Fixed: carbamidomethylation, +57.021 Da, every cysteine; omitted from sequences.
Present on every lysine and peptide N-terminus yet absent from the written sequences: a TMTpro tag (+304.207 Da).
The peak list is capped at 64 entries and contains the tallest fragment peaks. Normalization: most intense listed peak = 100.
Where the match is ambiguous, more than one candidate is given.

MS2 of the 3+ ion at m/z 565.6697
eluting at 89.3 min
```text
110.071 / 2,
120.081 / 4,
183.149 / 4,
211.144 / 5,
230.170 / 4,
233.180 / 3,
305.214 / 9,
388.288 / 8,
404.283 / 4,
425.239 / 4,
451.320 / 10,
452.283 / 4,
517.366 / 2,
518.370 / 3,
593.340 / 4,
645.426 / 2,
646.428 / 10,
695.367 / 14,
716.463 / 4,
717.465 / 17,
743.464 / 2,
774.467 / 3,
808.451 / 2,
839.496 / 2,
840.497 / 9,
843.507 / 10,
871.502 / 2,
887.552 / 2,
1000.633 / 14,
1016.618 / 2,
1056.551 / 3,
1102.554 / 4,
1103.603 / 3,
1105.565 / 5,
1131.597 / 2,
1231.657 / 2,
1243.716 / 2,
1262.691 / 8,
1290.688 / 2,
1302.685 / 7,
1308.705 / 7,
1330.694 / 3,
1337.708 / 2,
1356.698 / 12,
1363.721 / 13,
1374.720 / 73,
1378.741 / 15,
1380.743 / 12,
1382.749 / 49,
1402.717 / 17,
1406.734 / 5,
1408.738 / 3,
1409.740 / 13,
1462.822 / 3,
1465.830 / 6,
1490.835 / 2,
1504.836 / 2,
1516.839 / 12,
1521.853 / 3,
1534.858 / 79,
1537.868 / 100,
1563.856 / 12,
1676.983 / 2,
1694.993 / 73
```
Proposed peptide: unidentified
Measured neutral mass: 1693.987 Da

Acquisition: The sample under study is from Rattus norvegicus. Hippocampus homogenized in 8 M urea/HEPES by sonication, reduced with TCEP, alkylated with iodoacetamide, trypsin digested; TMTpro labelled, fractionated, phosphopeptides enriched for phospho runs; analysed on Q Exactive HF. Conditions of this sample: material: hippocampus; time: aged (70 weeks old at start); tmt mix: ethanol gavage and water gavage rats; fraction: 5. Protease for the digest: trypsin. Recorded on Q Exactive HF.